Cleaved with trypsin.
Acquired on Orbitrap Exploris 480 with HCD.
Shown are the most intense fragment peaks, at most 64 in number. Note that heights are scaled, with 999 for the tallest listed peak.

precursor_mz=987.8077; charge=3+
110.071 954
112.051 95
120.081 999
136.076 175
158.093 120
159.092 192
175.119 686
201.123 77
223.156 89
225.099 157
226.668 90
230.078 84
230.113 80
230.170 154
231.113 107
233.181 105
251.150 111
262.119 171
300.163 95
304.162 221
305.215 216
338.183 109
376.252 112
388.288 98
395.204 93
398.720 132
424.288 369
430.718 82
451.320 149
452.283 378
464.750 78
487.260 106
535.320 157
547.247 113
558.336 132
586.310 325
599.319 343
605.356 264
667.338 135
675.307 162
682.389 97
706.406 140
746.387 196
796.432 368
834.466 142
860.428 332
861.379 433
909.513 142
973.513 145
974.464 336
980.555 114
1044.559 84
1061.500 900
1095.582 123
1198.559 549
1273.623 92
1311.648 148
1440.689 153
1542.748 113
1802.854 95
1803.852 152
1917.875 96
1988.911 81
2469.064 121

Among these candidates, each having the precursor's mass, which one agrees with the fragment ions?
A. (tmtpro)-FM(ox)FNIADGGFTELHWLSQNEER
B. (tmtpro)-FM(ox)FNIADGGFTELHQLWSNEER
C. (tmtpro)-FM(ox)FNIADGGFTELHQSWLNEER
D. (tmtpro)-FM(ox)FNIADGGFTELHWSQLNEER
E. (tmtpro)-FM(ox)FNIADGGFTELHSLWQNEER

Result: E, (tmtpro)-FM(ox)FNIADGGFTELHSLWQNEER.

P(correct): 99%
Annotation: y1 = 175.119, y2 = 304.162, y4 = 547.247, y5 = 675.307, y6 = 861.379, y7 = 974.464, y8 = 1061.500, y9 = 1198.559, y10 = 1311.648, y11 = 1440.689, y15 = 1802.854, y16 = 1917.875, y17 = 1988.911, b1 = 452.283, b2 = 599.319, b3 = 746.387, b4 = 860.428, b5 = 973.513, b6 = 1044.559, b9 = 1273.623, y1-NH3 = 158.093, b2-CH4SO = 535.320, b3-CH4SO = 682.389, b4-CH4SO = 796.432, b5-CH4SO = 909.513, b6-CH4SO = 980.555, b7-CH4SO = 1095.582, a1 = 424.288, internal SL = 201.123, internal LH-CO = 223.156, internal HS = 225.099, internal DGG = 230.078, internal LH = 251.150, internal FN = 262.119, internal LHS = 338.183, Imm-H = 110.071, Imm-F = 120.081, Imm-W = 159.092, cleaved tag = 305.215, y15 13C = 1803.852